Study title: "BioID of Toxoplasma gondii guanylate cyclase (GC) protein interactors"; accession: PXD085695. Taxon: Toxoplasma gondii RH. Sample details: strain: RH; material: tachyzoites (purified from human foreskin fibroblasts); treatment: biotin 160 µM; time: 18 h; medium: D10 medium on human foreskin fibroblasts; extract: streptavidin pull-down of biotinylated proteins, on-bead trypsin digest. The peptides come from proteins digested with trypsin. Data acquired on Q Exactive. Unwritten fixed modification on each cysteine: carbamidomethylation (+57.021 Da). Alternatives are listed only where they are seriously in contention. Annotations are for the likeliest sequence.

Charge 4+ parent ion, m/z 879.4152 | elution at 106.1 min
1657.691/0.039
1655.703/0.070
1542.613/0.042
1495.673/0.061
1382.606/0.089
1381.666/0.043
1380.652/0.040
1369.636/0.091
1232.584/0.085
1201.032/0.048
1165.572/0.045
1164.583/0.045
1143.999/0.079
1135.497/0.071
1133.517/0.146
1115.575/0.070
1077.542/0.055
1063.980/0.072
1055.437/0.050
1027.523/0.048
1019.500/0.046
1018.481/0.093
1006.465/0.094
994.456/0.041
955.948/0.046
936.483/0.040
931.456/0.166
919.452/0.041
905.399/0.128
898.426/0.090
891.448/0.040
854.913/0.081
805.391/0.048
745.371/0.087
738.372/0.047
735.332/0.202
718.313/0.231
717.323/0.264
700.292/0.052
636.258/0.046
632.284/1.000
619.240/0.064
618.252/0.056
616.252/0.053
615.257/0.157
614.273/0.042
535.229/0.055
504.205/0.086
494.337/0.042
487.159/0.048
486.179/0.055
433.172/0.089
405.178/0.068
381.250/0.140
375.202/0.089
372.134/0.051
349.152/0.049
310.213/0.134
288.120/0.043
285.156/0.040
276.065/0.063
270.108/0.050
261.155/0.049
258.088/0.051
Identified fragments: {"261.155": "y2", "375.202": "y3", "535.229": "y4", "632.284": "y5", "745.371": "y6", "905.399": "y7", "1018.481": "y8", "1133.517": "y9", "1232.584": "y10", "1369.636": "y11", "854.913": "y14²⁺", "898.426": "y15²⁺", "955.948": "y16²⁺", "1006.465": "y17²⁺", "1063.980": "y18²⁺", "1143.999": "y19²⁺", "288.120": "b3", "636.258": "b6", "735.332": "b7", "931.456": "b9", "1115.575": "b11", "615.257": "y5-NH3", "1135.497": "y19-NH3²⁺", "1381.666": "y24-H2O²⁺", "270.108": "b3-H2O", "433.172": "b4-H2O", "504.205": "b5-H2O", "618.252": "b6-H2O", "619.240": "b6-NH3", "717.323": "b7-H2O", "718.313": "b7-NH3", "1027.523": "b10-NH3", "276.065": "internal CD", "285.156": "internal ANV", "310.213": "internal PVI", "349.152": "internal YAN", "372.134": "internal PCN", "381.250": "internal PVIA", "486.179": "internal PCNN", "494.337": "internal PVIAL"}
Ranked matches: {"ESAYANVPVIALCDTDSPLEHVDICIPCNNK": "99%"}
Modified residues: only the fixed ones
Molecular formula: C149H236N40O52S3
Calculated monoisotopic mass: 3513.6214 Da
Share of listed intensity explained: 79%
Protein: Small ribosomal subunit protein uS2 (Q8MPF7)
Residues: 137-167
Protein's organism: Toxoplasma gondii
Residues whose order the peaks leave open: E1-A3, Y4-N6, P8-V9, I10-A11, P18-E20, N30-K31